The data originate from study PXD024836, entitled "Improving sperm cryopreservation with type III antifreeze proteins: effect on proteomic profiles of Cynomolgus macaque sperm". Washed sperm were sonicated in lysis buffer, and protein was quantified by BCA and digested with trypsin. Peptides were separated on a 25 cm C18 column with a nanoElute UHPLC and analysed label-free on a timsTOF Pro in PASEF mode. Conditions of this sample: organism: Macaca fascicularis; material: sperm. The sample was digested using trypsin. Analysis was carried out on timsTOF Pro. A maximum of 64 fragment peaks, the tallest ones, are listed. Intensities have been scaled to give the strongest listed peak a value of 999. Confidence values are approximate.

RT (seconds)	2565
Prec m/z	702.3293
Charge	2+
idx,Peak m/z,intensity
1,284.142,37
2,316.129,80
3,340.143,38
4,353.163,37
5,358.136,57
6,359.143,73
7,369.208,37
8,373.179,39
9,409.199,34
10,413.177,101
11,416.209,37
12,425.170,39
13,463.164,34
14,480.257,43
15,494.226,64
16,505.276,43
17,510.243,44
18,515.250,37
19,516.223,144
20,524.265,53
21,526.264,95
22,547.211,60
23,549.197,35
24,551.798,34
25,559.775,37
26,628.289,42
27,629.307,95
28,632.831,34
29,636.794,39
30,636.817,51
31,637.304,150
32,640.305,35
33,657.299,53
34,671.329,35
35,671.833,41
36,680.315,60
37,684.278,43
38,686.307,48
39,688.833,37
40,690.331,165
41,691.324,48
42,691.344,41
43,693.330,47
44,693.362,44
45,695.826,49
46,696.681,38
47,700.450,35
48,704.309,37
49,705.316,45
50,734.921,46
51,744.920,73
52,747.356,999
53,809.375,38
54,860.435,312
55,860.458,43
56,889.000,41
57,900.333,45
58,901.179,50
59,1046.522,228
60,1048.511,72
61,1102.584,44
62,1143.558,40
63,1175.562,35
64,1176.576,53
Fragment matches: 358.136 -> b3; 413.177 -> internal PEW; 515.250 -> y9-NH3++; 526.264 -> internal PEWI; 628.289 -> y11-NH3++; 629.307 -> a5; 636.817 -> y11++; 640.305 -> internal PEWIGG; 657.299 -> b5; 690.331 -> y6; 693.330 -> precursor-H2O++; 747.356 -> y7; 860.458 -> y8; 1046.522 -> y9; 1175.562 -> y10
Proposed peptide: MPEWIGGESELR, high
Mass error: -7.9 ppm
Intensity explained: 44%
Bond coverage: 6 of 11
Precursor neutral mass: 1402.644 Da